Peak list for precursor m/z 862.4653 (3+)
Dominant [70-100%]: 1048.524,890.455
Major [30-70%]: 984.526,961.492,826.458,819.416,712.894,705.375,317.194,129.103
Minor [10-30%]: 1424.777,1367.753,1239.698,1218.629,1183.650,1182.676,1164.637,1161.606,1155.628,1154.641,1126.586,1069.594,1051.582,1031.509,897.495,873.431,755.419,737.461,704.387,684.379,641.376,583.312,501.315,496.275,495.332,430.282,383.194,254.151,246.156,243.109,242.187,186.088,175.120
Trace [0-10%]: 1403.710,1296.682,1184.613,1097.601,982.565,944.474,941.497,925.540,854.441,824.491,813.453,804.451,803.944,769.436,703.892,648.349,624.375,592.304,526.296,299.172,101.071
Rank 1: KLPGVELSTGSLGQGLSAANGM(+15.99)ALAAR [99%]
Chemical formula: C109H189N33O37S | Calculated mass: 2584.3643 Da | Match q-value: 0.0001 | Protein: Transketolase (SAMN02745219_00565, A0A1M6C1U9) | Order not fixed by the main ion series: K1-L2, P3-V5
Peaks accounted for: 1048.524 y11, 890.455 y9, 819.416 y8, 961.492 y10, 984.526 y11-64, 712.894 b15^2, 705.375 y7, 826.458 y9-64, 317.194 y3, 1218.629 y13, 755.419 y8-64, 1069.594 b11, 897.495 y10-64, 1182.676 b12, 242.187 b2, 501.315 y5, 246.156 y2, 1051.582 b11-18, 496.275 PGVEL internal, 1239.698 b13, 383.194 PGVE internal, 175.120 y1, 1161.606 y12, 641.376 y7-64, 737.461 b7, 186.088 GQ internal, 495.332 b5, 1367.753 b14, 1424.777 b15, 704.387 b15-17^2, 873.431 y9-17, 1126.586 b24-17^2, 430.282 y4, 243.109 GQG internal, 583.312 PGVELS internal, 684.379 b14^2, 254.151 PGV internal, 824.491 b8, 982.565 b10, 648.349 y6, 703.892 b15-18^2, 804.451 b17-18^2 iso1, 1403.710 y15, 925.540 b9, 944.474 y10-17, 769.436 b16^2, 101.071 imm(Q), 624.375 b6, 526.296 b11-18^2, 803.944 b17-18^2, 299.172 LGQ internal

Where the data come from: Organism: Desulfofundulus sp. TPOSR. Sample conditions: strain: TPOSR (DSM 110707); genome: GCF_011393055.1; material: cells; treatment: lactate (20 mM) as electron donor; time: mid-exponential phase. The proteins had been digested by trypsin. Spectra were acquired by HCD fragmentation; the instrument was Orbitrap Exploris 480.